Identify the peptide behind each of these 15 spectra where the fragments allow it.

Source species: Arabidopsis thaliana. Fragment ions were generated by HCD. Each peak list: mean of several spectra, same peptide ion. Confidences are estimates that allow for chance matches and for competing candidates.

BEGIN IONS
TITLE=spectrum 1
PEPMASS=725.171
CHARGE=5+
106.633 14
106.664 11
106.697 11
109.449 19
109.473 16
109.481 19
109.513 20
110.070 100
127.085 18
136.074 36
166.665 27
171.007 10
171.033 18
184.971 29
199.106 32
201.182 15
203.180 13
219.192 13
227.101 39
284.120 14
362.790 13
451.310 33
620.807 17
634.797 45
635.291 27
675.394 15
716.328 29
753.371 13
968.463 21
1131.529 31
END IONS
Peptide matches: {"[iTRAQ8plex]-WFDTNYHYIVPELGPEVNFSYASHK[iTRAQ8plex]": "fairly high, 90%"}
Mods: an iTRAQ 8-plex tag on the N-terminus and an iTRAQ 8-plex tag on K25; Share of listed intensity explained: 63%; Organism: Arabidopsis thaliana
Peak annotations: {"immonium H": 110.07, "immonium Y": 136.07, "int. PE-CO": 199.11, "int. PE": 227.10, "int. GPE": 284.12, "y1": 451.31, "y8-NH3 2+": 620.81, "b7 2+": 634.80, "b7 2+ M+1": 635.29, "y3": 675.39, "b8 2+": 716.33, "b3": 753.37, "b5": 968.46, "b6": 1131.53}

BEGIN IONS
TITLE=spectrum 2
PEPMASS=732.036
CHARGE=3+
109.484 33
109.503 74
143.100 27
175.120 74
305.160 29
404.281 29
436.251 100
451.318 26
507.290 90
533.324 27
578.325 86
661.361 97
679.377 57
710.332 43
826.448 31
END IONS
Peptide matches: {"[iTRAQ8plex]-MAATFVGNSTSIQEMFR": "fairly high, 90%"}
Mods: an iTRAQ 8-plex tag on the N-terminus; Share of listed intensity explained: 74%; Organism: Arabidopsis thaliana
Peak annotations: {"y1": 175.12, "y2-NH3": 305.16, "b1": 436.25, "b2": 507.29, "b3": 578.33, "b4-H2O": 661.36, "b4": 679.38, "y5": 710.33, "b5": 826.45}

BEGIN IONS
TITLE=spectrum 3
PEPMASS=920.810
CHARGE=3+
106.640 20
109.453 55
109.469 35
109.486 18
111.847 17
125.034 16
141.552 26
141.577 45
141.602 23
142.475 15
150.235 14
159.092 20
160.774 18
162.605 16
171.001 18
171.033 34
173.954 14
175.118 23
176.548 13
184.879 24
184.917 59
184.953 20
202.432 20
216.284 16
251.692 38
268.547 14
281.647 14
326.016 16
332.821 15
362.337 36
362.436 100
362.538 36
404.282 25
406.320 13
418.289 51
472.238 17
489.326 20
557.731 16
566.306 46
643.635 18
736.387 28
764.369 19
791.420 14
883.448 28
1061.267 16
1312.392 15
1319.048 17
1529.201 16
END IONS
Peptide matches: {"[iTRAQ8plex]-LASC[Carbamidomethyl]FLDSMATLNLPAWGYGLR": "low, 60%"}
Peak annotations: {"immonium W": 159.09, "y1": 175.12, "b1": 418.29, "b2": 489.33, "b4": 736.39, "b5": 883.45}

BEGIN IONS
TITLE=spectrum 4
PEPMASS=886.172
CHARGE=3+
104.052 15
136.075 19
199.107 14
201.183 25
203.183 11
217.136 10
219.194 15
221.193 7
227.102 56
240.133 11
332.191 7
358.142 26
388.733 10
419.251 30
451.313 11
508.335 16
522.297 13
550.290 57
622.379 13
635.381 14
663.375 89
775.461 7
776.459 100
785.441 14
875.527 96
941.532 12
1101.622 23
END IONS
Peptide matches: {"[iTRAQ8plex]-NMIIVPEMIGSIIGVYNGK[iTRAQ8plex]": "high, 99%"}
Mods: an iTRAQ 8-plex tag on the N-terminus and an iTRAQ 8-plex tag on K19; Share of listed intensity explained: 86%
Peak annotations: {"immonium M": 104.05, "immonium Y": 136.08, "int. PE-CO": 199.11, "int. PE": 227.10, "int. PEM": 358.14, "b1": 419.25, "y1": 451.31, "y2": 508.34, "a2": 522.30, "b2": 550.29, "y3": 622.38, "a3": 635.38, "b3": 663.38, "b4": 776.46, "y4": 785.44, "b5": 875.53, "y6": 941.53, "b7": 1101.62}

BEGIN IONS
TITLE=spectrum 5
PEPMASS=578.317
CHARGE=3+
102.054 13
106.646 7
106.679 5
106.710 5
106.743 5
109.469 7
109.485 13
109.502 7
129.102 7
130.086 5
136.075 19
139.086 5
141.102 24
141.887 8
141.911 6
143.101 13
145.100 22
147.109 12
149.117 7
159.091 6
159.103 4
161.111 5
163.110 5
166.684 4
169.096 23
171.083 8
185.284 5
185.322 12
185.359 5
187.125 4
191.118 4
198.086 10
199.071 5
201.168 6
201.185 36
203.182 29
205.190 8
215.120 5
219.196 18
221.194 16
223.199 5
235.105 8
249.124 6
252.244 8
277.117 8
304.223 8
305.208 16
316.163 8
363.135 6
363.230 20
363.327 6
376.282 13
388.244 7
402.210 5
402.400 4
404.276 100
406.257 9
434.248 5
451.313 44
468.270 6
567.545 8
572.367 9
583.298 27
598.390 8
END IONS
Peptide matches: {"[iTRAQ8plex]-VPAFEDGDFK[iTRAQ8plex]": "fairly high, 90%"}
Mods: an iTRAQ 8-plex tag on the N-terminus and an iTRAQ 8-plex tag on K10; Share of listed intensity explained: 28%
Peak annotations: {"immonium E": 102.05, "whole tag": 305.21, "int. PAF": 316.16, "a1": 376.28, "b1": 404.28, "y1": 451.31, "b3": 572.37, "y2": 598.39}

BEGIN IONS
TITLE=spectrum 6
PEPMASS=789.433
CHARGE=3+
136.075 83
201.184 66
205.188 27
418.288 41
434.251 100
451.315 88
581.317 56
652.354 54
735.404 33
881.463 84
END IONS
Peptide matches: {"[iTRAQ8plex]-EFATQYEVQGFPTIK[iTRAQ8plex]": "fairly high, 90%"}
Mods: an iTRAQ 8-plex tag on the N-terminus and an iTRAQ 8-plex tag on K15; Share of listed intensity explained: 74%; Organism: Arabidopsis thaliana
Peak annotations: {"immonium Y": 136.08, "b1": 434.25, "y1": 451.32, "b2": 581.32, "b3": 652.35, "b5": 881.46}

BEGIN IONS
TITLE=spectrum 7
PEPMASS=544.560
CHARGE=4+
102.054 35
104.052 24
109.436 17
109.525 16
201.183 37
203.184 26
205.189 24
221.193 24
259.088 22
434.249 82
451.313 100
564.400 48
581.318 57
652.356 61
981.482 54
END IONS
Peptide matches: {"[iTRAQ8plex]-EFAAEEISSMVLIK[iTRAQ8plex]": "medium, 70%", "[iTRAQ8plex]-Q[Deamidated]FAAEEISSMVLIK[iTRAQ8plex]": "very low, 20%"}
More than one sequence is compatible with the scan.
Peak annotations under the best match: {"immonium E": 102.05, "immonium M": 104.05, "int. EE": 259.09, "b1": 434.25, "y1": 451.31, "y2": 564.40, "b2": 581.32, "b3": 652.36, "b6": 981.48}

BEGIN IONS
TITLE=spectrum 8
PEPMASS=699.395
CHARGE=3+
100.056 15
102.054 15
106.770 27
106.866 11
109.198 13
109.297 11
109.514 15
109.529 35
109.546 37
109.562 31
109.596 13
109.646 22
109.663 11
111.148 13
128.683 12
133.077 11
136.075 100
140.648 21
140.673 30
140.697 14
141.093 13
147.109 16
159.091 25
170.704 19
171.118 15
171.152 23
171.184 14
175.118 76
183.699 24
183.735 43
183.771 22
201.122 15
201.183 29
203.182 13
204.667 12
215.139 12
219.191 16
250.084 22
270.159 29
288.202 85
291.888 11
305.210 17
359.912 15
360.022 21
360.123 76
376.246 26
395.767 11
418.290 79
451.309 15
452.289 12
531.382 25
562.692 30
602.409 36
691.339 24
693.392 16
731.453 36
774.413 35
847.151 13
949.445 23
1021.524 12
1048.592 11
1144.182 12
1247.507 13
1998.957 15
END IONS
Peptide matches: {"[iTRAQ8plex]-IIAEYIW[Oxidation]IGGSGIDLR": "fairly high, 90%"}
Mods: an iTRAQ 8-plex tag on the N-terminus and oxidation on W7; Share of listed intensity explained: 36%; Organism: Arabidopsis thaliana
Peak annotations: {"immonium E": 102.05, "immonium Y": 136.08, "immonium W": 159.09, "y1": 175.12, "y2": 288.20, "whole tag": 305.21, "b1": 418.29, "b2": 531.38, "b3": 602.41, "precursor-H2O 3+": 693.39, "b4": 731.45, "y8": 774.41, "precursor 2+": 1048.59}

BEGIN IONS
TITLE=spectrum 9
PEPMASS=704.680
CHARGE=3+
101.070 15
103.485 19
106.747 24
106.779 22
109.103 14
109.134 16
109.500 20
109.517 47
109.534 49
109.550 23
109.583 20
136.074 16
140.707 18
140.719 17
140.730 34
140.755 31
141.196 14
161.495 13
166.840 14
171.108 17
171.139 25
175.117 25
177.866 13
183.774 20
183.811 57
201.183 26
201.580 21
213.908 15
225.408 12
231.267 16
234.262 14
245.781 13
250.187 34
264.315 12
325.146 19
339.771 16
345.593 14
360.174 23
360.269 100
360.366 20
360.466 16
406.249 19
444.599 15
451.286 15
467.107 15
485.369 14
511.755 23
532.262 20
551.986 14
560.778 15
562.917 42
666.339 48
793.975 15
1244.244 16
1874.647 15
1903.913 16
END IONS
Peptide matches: {"[iTRAQ8plex]-TMEINPENSIM[Oxidation]DELR": "fairly high, 90%"}
Mods: an iTRAQ 8-plex tag on the N-terminus and oxidation on M11; Share of listed intensity explained: 9%
Peak annotations: {"y1": 175.12, "b1": 406.25, "y4": 532.26, "b3": 666.34}

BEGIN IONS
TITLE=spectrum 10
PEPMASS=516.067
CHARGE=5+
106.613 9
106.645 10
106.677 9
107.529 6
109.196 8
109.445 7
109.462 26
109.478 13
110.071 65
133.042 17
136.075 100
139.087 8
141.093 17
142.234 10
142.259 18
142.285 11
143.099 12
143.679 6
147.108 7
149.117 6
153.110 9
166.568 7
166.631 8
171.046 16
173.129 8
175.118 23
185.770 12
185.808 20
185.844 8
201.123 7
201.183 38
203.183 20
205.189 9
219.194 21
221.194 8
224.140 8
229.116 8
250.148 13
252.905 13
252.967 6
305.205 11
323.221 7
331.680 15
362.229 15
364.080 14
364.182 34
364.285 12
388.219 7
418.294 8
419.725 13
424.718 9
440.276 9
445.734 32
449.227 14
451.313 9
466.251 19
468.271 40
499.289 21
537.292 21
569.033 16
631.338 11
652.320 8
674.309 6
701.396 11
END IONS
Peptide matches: {"[iTRAQ8plex]-GHYLN[Deamidated]ATAGTC[Carbamidomethyl]EEM[Oxidation]IK[iTRAQ8plex]R": "fairly high, 90%"}
Mods: an iTRAQ 8-plex tag on the N-terminus, deamidation on N5, carbamidomethylation on C11, oxidation on M14 and an iTRAQ 8-plex tag on K16; Share of listed intensity explained: 32%
Peak annotations: {"immonium H": 110.07, "immonium C(cam)": 133.04, "immonium Y": 136.08, "y1": 175.12, "b2 2+": 250.15, "whole tag": 305.21, "b3 2+": 331.68, "b1": 362.23, "b4 2+": 388.22, "b5 2+": 445.73, "b2": 499.29}

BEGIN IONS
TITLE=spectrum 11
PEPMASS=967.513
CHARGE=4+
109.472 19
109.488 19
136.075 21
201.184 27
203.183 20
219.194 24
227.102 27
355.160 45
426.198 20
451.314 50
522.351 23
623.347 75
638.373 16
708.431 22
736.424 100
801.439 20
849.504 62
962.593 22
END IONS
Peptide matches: {"[iTRAQ8plex]-GFNLILSGEFDSLPEQAFYLVGNIDEATAK[iTRAQ8plex]": "low, 60%"}
Peak annotations: {"immonium Y": 136.08, "int. PE": 227.10, "int. PEQ": 355.16, "int. PEQA": 426.20, "y1": 451.31, "y2": 522.35, "b3": 623.35, "a4": 708.43, "b4": 736.42, "b5": 849.50, "b6": 962.59}

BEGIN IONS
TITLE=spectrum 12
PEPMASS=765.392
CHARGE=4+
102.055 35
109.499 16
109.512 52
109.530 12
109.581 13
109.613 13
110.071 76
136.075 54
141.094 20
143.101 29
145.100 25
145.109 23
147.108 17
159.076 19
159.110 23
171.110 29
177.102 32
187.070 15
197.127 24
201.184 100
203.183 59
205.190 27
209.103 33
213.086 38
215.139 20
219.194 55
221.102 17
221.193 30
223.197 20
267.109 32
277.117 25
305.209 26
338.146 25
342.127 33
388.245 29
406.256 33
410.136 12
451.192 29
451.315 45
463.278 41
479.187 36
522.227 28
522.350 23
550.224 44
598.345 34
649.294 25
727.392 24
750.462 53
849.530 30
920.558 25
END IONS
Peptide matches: {"[iTRAQ8plex]-TGYTGEDGFEISVPDEHAVDLAK[iTRAQ8plex]": "fairly high, 90%"}
Mods: an iTRAQ 8-plex tag on the N-terminus and an iTRAQ 8-plex tag on K23; Share of listed intensity explained: 42%; Organism: Arabidopsis thaliana
Peak annotations: {"immonium E": 102.06, "immonium H": 110.07, "immonium Y": 136.08, "whole tag": 305.21, "int. EHA": 338.15, "int. PDE": 342.13, "b1": 406.26, "y1": 451.32, "b2": 463.28, "int. PDEH": 479.19, "y2": 522.35, "int. PDEHA": 550.22, "a3": 598.35, "int. PDEHAV": 649.29, "b4": 727.39, "y4": 750.46, "y5": 849.53, "y6": 920.56}

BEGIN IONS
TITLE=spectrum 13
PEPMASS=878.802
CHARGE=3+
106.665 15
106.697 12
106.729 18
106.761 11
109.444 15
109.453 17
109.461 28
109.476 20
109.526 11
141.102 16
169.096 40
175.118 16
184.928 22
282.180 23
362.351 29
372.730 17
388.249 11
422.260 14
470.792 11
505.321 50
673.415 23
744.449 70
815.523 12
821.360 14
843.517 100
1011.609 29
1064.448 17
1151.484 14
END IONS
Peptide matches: {"[iTRAQ8plex]-TVPAAVPAIVFLSGGQ[Deamidated]SEEEATR": "fairly high, 90%"}
Mods: an iTRAQ 8-plex tag on the N-terminus and deamidation on Q16; Share of listed intensity explained: 63%
Peak annotations: {"int. PA-CO": 141.10, "int. PA": 169.10, "y1": 175.12, "int. PAI": 282.18, "b2": 505.32, "b4": 673.42, "b5": 744.45, "a6": 815.52, "y7": 821.36, "b6": 843.52, "b8": 1011.61, "y10": 1064.45, "y11": 1151.48}

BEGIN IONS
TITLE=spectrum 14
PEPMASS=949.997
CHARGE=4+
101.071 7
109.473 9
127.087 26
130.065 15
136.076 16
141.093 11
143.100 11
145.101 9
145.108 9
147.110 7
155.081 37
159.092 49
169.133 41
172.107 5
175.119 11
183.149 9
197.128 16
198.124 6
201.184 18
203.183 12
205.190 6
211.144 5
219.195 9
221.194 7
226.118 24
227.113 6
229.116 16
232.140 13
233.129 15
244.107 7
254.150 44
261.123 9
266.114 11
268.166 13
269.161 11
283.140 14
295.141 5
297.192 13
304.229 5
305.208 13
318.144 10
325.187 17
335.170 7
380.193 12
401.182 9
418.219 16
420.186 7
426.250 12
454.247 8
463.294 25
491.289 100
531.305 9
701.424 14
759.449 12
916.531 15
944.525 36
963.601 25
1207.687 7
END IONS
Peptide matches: {"[iTRAQ8plex]-WPLGWPVGAFPGPQGPYYC[Carbamidomethyl]GVGADK[iTRAQ8plex]IWGR": "fairly high, 90%"}
Mods: an iTRAQ 8-plex tag on the N-terminus, carbamidomethylation on C19 and an iTRAQ 8-plex tag on K25; Share of listed intensity explained: 51%; Organism: Arabidopsis thaliana
Peak annotations: {"immonium Q": 101.07, "immonium Y": 136.08, "immonium W": 159.09, "y1": 175.12, "y2": 232.14, "int. PVG": 254.15, "int. PLG": 268.17, "int. GPQ": 283.14, "whole tag": 305.21, "int. GPY": 318.14, "int. PVGA": 325.19, "int. PGPQ": 380.19, "y3": 418.22, "int. PLGW": 454.25, "a1": 463.29, "b1": 491.29, "y4": 531.31, "b3": 701.42, "a5": 916.53, "b5": 944.53, "y5": 963.60}

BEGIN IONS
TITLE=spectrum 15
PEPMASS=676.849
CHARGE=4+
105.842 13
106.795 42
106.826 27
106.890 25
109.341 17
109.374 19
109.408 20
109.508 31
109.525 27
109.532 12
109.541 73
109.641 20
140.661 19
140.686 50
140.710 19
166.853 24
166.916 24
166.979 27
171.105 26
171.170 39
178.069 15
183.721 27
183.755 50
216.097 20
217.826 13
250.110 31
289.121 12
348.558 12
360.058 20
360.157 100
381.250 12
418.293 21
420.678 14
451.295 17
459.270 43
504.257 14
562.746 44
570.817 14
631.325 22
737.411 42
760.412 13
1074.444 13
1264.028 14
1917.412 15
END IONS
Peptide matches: {"[iTRAQ8plex]-LGFDLESVASQEPDPALGN[Deamidated]GGLGR": "low, 60%"}
Peak annotations: {"b1": 418.29, "y5": 459.27, "y7": 631.33, "b4": 737.41}